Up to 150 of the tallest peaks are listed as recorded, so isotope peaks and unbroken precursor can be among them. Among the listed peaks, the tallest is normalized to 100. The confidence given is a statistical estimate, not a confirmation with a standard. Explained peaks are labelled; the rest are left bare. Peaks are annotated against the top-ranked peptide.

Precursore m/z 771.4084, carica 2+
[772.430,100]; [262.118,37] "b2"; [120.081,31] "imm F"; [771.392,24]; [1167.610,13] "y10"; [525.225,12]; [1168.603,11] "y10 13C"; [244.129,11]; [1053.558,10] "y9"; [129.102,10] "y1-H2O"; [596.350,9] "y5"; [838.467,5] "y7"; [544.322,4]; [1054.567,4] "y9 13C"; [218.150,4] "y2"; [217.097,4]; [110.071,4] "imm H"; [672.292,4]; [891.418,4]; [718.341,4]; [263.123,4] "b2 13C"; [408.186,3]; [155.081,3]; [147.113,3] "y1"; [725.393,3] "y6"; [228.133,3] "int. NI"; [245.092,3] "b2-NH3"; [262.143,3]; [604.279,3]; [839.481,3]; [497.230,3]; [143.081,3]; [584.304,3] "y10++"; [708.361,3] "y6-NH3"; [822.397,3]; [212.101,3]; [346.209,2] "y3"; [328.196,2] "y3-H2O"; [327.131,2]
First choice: FNINSQLEHLQAK
Confidence: very high
PTMs: none
Calculated mass: 1540.7998 Da
Matched intensity: 46%
Bonds covered: 9 of 12
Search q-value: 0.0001
Measured neutral mass: 1540.802 Da

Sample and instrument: Cleavage enzyme: trypsin. Measured on Q Exactive.